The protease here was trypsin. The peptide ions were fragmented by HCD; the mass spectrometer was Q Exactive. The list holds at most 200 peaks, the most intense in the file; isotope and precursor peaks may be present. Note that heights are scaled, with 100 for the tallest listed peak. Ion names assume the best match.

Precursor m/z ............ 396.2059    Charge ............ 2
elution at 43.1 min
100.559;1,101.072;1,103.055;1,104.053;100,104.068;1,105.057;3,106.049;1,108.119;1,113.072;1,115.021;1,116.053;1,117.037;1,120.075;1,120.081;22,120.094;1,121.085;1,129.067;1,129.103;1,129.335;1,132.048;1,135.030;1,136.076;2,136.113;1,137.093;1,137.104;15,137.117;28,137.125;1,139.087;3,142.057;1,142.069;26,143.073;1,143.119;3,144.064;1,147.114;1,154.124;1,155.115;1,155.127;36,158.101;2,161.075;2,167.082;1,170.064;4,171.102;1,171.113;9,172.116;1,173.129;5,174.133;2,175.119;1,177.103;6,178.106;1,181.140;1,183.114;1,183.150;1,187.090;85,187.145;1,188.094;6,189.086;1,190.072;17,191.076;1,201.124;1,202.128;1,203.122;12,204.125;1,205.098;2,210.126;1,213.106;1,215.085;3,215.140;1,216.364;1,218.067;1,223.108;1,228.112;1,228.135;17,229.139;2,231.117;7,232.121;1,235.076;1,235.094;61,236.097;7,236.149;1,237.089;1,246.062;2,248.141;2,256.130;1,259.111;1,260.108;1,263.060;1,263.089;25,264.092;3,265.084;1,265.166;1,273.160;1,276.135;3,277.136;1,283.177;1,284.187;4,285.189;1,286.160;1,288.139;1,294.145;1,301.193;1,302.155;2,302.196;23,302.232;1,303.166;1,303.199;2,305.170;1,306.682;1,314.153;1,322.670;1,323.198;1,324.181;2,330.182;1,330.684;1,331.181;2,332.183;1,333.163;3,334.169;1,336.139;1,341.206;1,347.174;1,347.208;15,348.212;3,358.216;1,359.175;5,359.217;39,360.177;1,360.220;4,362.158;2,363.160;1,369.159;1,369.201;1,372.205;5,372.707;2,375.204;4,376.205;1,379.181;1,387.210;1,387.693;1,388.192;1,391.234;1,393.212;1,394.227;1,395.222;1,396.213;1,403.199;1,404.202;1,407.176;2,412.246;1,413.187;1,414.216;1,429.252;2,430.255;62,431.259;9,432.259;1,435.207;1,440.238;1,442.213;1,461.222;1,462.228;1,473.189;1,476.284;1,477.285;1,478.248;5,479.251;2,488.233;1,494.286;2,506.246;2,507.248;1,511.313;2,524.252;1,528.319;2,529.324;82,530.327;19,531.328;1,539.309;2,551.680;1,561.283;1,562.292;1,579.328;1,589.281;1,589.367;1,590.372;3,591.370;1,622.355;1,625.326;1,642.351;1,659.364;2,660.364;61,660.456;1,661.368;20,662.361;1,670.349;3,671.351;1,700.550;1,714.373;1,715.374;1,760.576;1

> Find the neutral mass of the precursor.
790.397 Da [(m/z − 1.00728) × 2].

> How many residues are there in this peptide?
7 amino acid residues.

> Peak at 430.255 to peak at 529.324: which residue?
Observed difference: 99.069. Matching residue: valine (V). Residue mass: 99.068.

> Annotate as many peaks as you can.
[(155.127, "y1 +K[+8.0142]"), (302.196, "y2 +F"), (359.217, "y3 +G"), (430.255, "y4 +A"), (529.324, "y5 +V"), (265.166, "y5^2+"), (660.364, "y6 +M"), (263.089, "b2 +MM"), (362.158, "b3 +V"), (137.117, "y1-H2O"), (284.187, "y2-H2O"), (341.206, "y3-H2O"), (412.246, "y4-H2O"), (235.094, "a2"), (387.693, "prec-NH3^2+"), (101.072, "int(AG-CO)"), (129.067, "int(AG)"), (143.119, "int(VA-CO)"), (171.113, "int(VA)"), (177.103, "int(GF-CO)"), (203.122, "int(MV-CO)"), (205.098, "int(GF)"), (228.135, "int(VAG)"), (231.117, "int(MV)"), (276.135, "int(AGF)"), (302.155, "int(MVA)"), (359.175, "int(MVAG)"), (375.204, "int(VAGF)"), (104.053, "imm M"), (120.081, "imm F"), (105.057, "imm M M+1"), (121.085, "imm F M+1"), (172.116, "int(VA) M+1"), (178.106, "int(GF-CO) M+1"), (204.125, "int(MV-CO) M+1"), (229.139, "int(VAG) M+1"), (232.121, "int(MV) M+1"), (236.097, "a2 M+1"), (264.092, "b2 M+1"), (277.136, "int(AGF) M+1"), (285.189, "y2-H2O M+1"), (303.199, "y2 M+1"), (360.177, "int(MVAG) M+1"), (360.220, "y3 M+1"), (363.160, "b3 M+1"), (376.205, "int(VAGF) M+1"), (388.192, "prec-NH3^2+ M+1"), (431.259, "y4 M+1"), (432.259, "y4 M+2"), (530.327, "y5 M+1"), (531.328, "y5 M+2"), (661.368, "y6 M+1")]

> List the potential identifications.
MMVAGFK[+8.0142]
Certainty: very high, 99%